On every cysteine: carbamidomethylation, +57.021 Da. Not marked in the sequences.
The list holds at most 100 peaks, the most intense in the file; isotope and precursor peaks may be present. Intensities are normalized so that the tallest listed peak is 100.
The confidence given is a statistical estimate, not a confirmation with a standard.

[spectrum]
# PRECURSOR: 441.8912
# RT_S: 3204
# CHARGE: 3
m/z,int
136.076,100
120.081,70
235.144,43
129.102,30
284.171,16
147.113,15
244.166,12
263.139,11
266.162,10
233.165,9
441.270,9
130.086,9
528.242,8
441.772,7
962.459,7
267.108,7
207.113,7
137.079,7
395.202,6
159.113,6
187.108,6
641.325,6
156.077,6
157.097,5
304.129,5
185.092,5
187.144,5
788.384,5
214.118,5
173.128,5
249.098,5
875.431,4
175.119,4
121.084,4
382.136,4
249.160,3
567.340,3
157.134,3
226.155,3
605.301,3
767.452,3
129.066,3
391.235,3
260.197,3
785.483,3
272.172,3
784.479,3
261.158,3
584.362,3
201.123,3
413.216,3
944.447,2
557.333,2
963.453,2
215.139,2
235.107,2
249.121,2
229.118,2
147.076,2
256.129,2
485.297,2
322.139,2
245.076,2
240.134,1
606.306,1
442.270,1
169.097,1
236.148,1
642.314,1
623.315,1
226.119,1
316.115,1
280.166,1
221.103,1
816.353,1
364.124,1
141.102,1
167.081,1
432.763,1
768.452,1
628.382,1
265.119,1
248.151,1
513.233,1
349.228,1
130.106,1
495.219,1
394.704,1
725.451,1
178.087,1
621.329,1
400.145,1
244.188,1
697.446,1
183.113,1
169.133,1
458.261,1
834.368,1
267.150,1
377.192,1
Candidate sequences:
* VYVSSFLDEHK (prob. 99%)
Calculated mass: 1322.6507 Da; Bond coverage: 9 of 10; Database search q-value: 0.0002; Protein match: Ribosome-binding factor A (rbfA, Q73NP7)
Ions assigned: imm Y 136.076, imm F 120.081, a2 235.144, y1-H2O 129.102, y2 284.171, y1 147.113, b2 263.139, y2-H2O 266.162, int. FL-CO 233.165, y1-NH3 130.086, y4 528.242, y8 962.459, int. EH 267.108, y3++ 207.113, imm Y M+1 137.079, y3-H2O 395.202, int. VS-CO 159.113, int. VS 187.108, y5 641.325, int. SSF-H2O 304.129, y6 788.384, int. EH-H2O 249.098, y7 875.431, imm F M+1 121.084, int. DEH 382.136, int. FL 261.158, int. LD-CO 201.123, y3 413.216, y8-H2O 944.447, y8 M+1 963.453, int. SF 235.107, int. LD 229.118, int. SSF 322.139, int. DE 245.076, int. VS-H2O 169.097, a2 M+1 236.148, y5-H2O 623.315, int. DEH-H2O 364.124, y1-H2O M+1 130.106, int. LDEH 495.219, y6++ 394.704, y2-NH3 267.150

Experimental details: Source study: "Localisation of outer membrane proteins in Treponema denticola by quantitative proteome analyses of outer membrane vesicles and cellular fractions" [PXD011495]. Sample: Treponema denticola ATCC 35405. The sample: strain: ATCC 35405. Digestion of the proteins employed trypsin. The peptides were measured on Q Exactive.